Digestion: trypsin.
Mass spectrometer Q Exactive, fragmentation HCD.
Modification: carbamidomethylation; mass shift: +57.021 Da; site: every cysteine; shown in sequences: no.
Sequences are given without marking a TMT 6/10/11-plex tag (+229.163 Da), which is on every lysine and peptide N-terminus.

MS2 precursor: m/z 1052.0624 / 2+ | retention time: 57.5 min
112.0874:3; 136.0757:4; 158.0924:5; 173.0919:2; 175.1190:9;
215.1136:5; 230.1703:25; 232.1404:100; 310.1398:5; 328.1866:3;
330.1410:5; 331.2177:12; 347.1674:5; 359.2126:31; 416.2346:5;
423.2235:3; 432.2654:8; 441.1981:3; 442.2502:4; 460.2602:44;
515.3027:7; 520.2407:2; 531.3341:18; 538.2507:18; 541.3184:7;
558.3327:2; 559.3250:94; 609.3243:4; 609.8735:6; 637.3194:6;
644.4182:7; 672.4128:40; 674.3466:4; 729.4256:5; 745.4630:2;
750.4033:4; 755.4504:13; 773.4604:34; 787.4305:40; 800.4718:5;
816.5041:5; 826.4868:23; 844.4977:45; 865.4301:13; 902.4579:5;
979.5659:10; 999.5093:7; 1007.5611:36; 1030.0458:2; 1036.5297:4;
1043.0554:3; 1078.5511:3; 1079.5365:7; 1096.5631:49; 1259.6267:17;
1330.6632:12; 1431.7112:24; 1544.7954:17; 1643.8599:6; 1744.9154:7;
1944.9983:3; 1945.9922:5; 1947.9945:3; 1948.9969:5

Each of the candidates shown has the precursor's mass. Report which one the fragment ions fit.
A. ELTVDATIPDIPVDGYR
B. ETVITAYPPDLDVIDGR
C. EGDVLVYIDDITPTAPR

Candidate B. The b and y ions that match come to 6 for A, 21 for B and 6 for C.

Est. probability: 0.99
Labelled peaks: 112.0874 (imm(R-NH3)); 136.0757 (imm(Y)); 158.0924 (y1-NH3); 173.0919 (int TA); 175.1190 (y1); 215.1136 (y2-NH3); 230.1703 (tag ion); 232.1404 (y2); 310.1398 (int PPD); 328.1866 (int LDV); 330.1410 (y3-NH3); 331.2177 (a1); 347.1674 (y3); 359.2126 (b1); 423.2235 (int PPDL); 432.2654 (a2); 441.1981 (int PDLD); 442.2502 (b2-H2O); 460.2602 (b2); 531.3341 (a3); 538.2507 (int PPDLD); 541.3184 (b3-H2O); 559.3250 (b3); 637.3194 (int PPDLDV); 644.4182 (a4); 672.4128 (b4); 674.3466 (y6); 745.4630 (a5); 755.4504 (b5-H2O); 773.4604 (b5); 787.4305 (y7); 816.5041 (a6); 826.4868 (b6-H2O); 844.4977 (b6); 902.4579 (y8); 979.5659 (a7); 999.5093 (y9); 1007.5611 (b7); 1043.0554 (parent-H2O++); 1078.5511 (y10-H2O); 1079.5365 (y10-NH3); 1096.5631 (y10); 1259.6267 (y11); 1330.6632 (y12); 1431.7112 (y13); 1544.7954 (b12); 1643.8599 (b13); 1744.9154 (y16)